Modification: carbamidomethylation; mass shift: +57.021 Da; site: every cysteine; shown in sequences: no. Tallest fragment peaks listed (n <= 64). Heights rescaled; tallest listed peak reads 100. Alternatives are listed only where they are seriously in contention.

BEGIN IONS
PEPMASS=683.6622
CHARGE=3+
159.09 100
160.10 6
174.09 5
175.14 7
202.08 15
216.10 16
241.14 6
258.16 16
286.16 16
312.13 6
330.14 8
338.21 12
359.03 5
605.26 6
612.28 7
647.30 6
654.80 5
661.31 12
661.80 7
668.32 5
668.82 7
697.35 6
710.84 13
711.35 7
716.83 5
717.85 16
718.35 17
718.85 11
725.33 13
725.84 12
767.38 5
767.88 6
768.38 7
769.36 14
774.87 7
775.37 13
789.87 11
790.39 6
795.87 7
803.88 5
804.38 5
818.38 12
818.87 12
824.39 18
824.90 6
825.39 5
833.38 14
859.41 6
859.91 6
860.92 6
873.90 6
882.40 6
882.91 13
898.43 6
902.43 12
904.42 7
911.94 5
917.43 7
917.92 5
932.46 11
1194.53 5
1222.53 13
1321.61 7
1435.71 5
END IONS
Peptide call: QSPSRGLEWLGRT(+79.97)YYR
ID confidence: 70%
Next best: QSPSRGLEWLGRTY(+79.97)YR [20%]
The peaks do not settle the modification site.
From protein: Immunoglobulin heavy variable 6-1 (IGHV6-1, A0A0B4J1U7) | Position in protein: 61-76 | Organism: Homo sapiens
Fragment assignments (top candidate): 159.09 imm(W) | 175.14 y1 | 216.10 b2 | 338.21 y2 | 725.84 b13-H3PO4^2+ | 775.37 b13^2+ | 911.94 y15-H3PO4^2+ | 917.43 y14^2+ | 1194.53 y8

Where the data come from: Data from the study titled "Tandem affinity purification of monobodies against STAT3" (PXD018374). In terms of species, the sample is from Homo sapiens. Data acquired on Q Exactive. Low-resolution MS/MS; allow 0.5 m/z on fragment masses.